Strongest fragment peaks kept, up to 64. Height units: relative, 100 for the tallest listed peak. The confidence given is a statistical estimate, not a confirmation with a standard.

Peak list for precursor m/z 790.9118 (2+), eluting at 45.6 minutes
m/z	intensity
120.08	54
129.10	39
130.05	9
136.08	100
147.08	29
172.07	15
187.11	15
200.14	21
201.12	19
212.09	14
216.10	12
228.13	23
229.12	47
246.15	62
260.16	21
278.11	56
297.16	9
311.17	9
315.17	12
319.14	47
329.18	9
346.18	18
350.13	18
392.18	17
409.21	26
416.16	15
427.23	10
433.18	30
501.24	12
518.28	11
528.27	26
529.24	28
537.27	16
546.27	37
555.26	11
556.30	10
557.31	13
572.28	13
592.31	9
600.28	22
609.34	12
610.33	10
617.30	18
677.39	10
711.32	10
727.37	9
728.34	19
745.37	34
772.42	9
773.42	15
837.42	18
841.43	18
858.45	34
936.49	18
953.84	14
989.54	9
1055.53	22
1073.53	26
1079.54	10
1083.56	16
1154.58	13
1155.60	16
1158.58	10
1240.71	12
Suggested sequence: NGFNIAQINTVYNL, 0.99
Modified residues: none
Molecular formula: C71H109N19O22
Monoisotopic mass: 1579.7995 Da
Precursor error: +6.1 ppm
Explained intensity: 65%
Bond coverage: 10 of 13
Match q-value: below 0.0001
Species: Cellulophaga lytica
Neutral mass: 1579.809 Da
Order not fixed by the main ion series: N1-G2, N9-T10, N13-L14
Matched peaks:
120.08	54	immonium F
129.10	39	none
130.05	9	none
136.08	100	immonium Y
147.08	29	none
172.07	15	b2
187.11	15	none
200.14	21	none
201.12	19	int. TV
212.09	14	none
216.10	12	int. NT
228.13	23	y2-H2O
229.12	47	y2-NH3
246.15	62	y2
260.16	21	none
278.11	56	int. YN
297.16	9	int. NTV-H2O
311.17	9	int. INT-H2O
315.17	12	int. NTV
319.14	47	b3
329.18	9	int. INT
346.18	18	none
350.13	18	none
392.18	17	y3-NH3
409.21	26	y3
416.16	15	b4-NH3
427.23	10	int. NIAQ
433.18	30	b4
501.24	12	none
518.28	11	a5
528.27	26	none
529.24	28	b5-NH3
537.27	16	none
546.27	37	b5
555.26	11	none
556.30	10	none
557.31	13	none
572.28	13	none
592.31	9	none
600.28	22	b6-NH3
609.34	12	none
610.33	10	none
617.30	18	b6
677.39	10	none
711.32	10	none
727.37	9	none
728.34	19	b7-NH3
745.37	34	b7
772.42	9	none
773.42	15	none
837.42	18	none
841.43	18	b8-NH3
858.45	34	b8
936.49	18	none
953.84	14	none
989.54	9	none
1055.53	22	b10-H2O
1073.53	26	b10
1079.54	10	none
1083.56	16	none
1154.58	13	b11-H2O
1155.60	16	b11-H2O M+1
1158.58	10	none
1240.71	12	none

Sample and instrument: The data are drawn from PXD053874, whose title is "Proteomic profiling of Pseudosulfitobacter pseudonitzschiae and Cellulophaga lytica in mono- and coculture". The study's record names Cellulophaga lytica and Pseudosulfitobacter pseudonitzschiae. Recorded for this sample: material: cells from agar colonies; medium: RMAR agar (1.2% agar). Proteins were digested with trypsin. MS/MS on Orbitrap Exploris 480, fragmentation by HCD.